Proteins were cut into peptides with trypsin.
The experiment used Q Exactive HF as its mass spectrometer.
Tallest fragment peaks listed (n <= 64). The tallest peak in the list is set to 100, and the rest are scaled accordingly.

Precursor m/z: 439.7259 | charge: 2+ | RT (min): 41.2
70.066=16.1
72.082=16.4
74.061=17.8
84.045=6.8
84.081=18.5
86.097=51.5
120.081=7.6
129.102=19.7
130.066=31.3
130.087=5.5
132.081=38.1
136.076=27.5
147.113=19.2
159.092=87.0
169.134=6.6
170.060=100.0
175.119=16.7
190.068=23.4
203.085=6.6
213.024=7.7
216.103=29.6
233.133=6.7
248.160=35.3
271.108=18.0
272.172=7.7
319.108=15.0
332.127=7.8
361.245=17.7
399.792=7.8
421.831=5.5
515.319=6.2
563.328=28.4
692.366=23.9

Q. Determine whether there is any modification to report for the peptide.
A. Modifications to report: none.

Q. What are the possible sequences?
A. WEAMLTK
Estimated confidence: 99%
Not ruled out: none

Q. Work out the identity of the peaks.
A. 74.061 (imm. T) | 84.045 (imm. E-H2O) | 84.081 (imm. K-NH3) | 86.097 (imm. L/I) | 129.102 (y1-H2O+) | 130.087 (y1-NH3+) | 147.113 (y1+) | 159.092 (imm. W) | 248.160 (y2+) | 332.127 (int. EAM) | 361.245 (y3+) | 563.328 (y5+) | 692.366 (y6+)

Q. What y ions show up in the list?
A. y1, y2, y3, y5 and y6.

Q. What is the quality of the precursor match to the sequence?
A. Using the theoretical m/z of 439.7257, one obtains an error of +0.5 ppm.